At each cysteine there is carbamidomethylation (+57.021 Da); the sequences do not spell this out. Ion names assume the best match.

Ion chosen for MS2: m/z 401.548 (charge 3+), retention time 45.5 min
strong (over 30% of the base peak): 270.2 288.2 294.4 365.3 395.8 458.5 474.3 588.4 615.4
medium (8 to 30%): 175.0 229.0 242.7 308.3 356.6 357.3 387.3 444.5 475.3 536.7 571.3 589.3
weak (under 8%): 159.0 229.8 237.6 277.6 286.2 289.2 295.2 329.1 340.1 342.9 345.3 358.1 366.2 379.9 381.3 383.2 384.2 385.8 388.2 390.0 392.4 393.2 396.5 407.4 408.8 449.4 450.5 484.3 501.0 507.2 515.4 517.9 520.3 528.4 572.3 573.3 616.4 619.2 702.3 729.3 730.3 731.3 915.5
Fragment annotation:
| m/z | ion |
|---|---|
| 175.0 | y1 +R |
| 474.3 | y3 +WL |
| 237.6 | y3++ |
| 588.4 | y4 +N |
| 294.4 | y4++ |
| 408.8 | y6++ +PM |
| 536.7 | y8++ +RV |
| 387.3 | b3 +MRV |
| 484.3 | b4 +P |
| 242.7 | b4++ |
| 615.4 | b5 +M |
| 308.3 | b5++ |
| 729.3 | b6 +N |
| 365.3 | b6++ |
| 270.2 | y2-H2O |
| 571.3 | y4-NH3 |
| 288.2 | y2 or b2 |
| 356.6 | b6-H2O++ or b6-NH3++ |
| 458.5 | y7++ or b7++ |
| 395.8 | precursor-H2O+++ |
| 159.0 | imm. W |
| 388.2 | b3 iso1 |
| 475.3 | y3 iso1 |
| 572.3 | y4-NH3 iso1 |
| 589.3 | y4 iso1 |
| 616.4 | b5 iso1 |
| 730.3 | b6 iso1 |
Proposed peptide: MRVPMNWLR - 0.99
Elemental formula: C53H87N17O11S2 | Backbone bonds with an ion: 6 of 8 | From protein: Phenylalanine--tRNA ligase beta subunit (pheT, U1GEQ8) | Location: 1-9

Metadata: Species of origin: Cutibacterium granulosum DSM 20700. Proteolysis: trypsin. Acquisition: CID on Orbitrap Fusion Lumos. MS2 resolution: low (0.5 m/z tolerance).